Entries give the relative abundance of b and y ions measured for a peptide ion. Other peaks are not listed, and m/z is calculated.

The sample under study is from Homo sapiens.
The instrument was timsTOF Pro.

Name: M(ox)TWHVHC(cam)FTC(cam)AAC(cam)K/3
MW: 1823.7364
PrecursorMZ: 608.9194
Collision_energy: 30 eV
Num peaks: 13
404.682 57 b6(2+)
572.229 27 b4
609.248 100 y5
627.265 36 y10(2+)
671.297 48 b5
695.794 47 y11(2+)
710.296 4 y6
724.289 58 b11(2+)
788.834 53 y12(2+)
808.356 15 b6
857.364 31 y7
1216.503 17 b9
1253.522 42 y10

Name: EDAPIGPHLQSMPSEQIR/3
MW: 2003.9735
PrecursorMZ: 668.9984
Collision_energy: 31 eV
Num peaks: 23
245.077 55 b2
316.114 44 b3
365.198 72 y6(2+)
409.196 24 b8(2+)
529.767 59 b10(2+)
573.283 49 b11(2+)
632.336 35 y5
663.335 14 y11(2+)
711.862 63 y12(2+)
729.389 44 y6
740.372 97 y13(2+)
796.914 58 y14(2+)
845.441 49 y15(2+)
860.429 41 y7
880.959 100 y16(2+)
930.468 42 b9
938.473 57 y17(2+)
947.461 47 y8
1058.526 6 b10
1075.520 38 y9
1145.559 37 b11
1188.604 19 y10
1276.599 31 b12

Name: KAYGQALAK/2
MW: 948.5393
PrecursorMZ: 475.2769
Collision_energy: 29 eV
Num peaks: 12
218.150 77 y2
331.234 83 y3
363.203 94 b3
402.271 87 y4
530.330 41 y5
548.283 100 b5
587.351 80 y6
619.320 62 b6
732.404 53 b7
750.414 94 y7
803.441 52 b8
821.452 66 y8

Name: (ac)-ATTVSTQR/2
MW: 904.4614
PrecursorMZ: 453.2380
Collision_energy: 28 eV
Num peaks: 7
316.150 13 b3
404.225 8 y3
491.257 100 y4
590.326 46 y5
603.298 18 b6
691.373 29 y6
792.421 11 y7

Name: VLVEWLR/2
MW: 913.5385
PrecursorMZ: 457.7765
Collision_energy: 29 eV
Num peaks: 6
213.160 19 b2
288.203 41 y2
474.282 30 y3
603.325 93 y4
702.393 100 y5
815.477 74 y6

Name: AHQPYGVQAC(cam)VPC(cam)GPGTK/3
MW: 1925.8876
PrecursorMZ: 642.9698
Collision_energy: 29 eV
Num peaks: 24
299.143 71 b5(2+)
337.162 89 b3
358.673 82 y7(2+)
402.235 38 y4
441.217 36 b8(2+)
459.256 61 y5
476.735 47 b9(2+)
488.223 65 y9(2+)
556.751 43 b10(2+)
597.278 49 b5
619.287 7 y6
654.299 74 b6
716.340 100 y7
747.347 32 y14(2+)
753.368 66 b7
763.337 36 b14(2+)
795.874 72 y15(2+)
815.408 50 y8
881.426 55 b8
952.464 43 b9
975.439 40 y9
1046.476 33 y10
1112.494 35 b10
1174.534 35 y11

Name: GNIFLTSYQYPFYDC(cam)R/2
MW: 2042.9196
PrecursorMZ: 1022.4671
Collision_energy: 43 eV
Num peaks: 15
285.156 55 b3
335.150 64 y2
432.224 34 b4
450.177 44 y3
545.308 46 b5
646.356 53 b6
760.308 34 y5
857.361 45 y6
1020.424 100 y7
1024.510 46 b9
1148.483 20 y8
1187.573 32 b10
1398.578 13 y10
1499.626 39 y11
1612.710 36 y12

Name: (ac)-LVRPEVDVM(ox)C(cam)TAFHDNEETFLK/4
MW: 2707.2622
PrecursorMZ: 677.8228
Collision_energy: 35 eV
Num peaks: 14
260.197 10 y2
407.265 24 y3
498.238 45 y8(2+)
508.313 38 y4
508.324 24 b4
566.767 23 y9(2+)
637.356 58 y5
637.367 28 b5
640.301 7 y10(2+)
675.820 88 y11(2+)
766.398 21 y6
880.441 8 y7
995.468 100 y8
1132.527 27 y9

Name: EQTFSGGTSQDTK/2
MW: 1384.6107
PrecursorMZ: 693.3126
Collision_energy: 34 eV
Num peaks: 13
248.160 100 y2
258.108 70 b2
363.187 58 y3
491.246 51 y4
578.278 36 y5
593.257 55 b5
679.326 57 y6
736.347 76 y7
793.369 74 y8
880.401 76 y9
1027.469 76 y10
1128.517 7 y11
1239.512 84 b12

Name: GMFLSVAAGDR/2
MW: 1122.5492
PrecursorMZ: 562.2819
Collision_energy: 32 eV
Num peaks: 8
347.167 72 y3
418.204 88 y4
489.242 100 y5
536.254 50 b5
588.310 63 y6
675.342 94 y7
788.426 61 y8
935.495 38 y9

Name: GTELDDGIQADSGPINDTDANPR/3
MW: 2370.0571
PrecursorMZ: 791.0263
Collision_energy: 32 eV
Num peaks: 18
272.172 53 y2
386.215 57 y3
401.203 80 b4
556.770 62 y10(2+)
572.279 29 y5
585.281 57 y11(2+)
628.797 100 y12(2+)
673.326 42 y6
721.829 47 y14(2+)
785.858 71 y15(2+)
788.353 38 y7
801.362 49 b8
902.396 45 y8
928.424 56 y18(2+)
929.421 45 b9
985.938 52 y19(2+)
1015.480 24 y9
1256.587 65 y12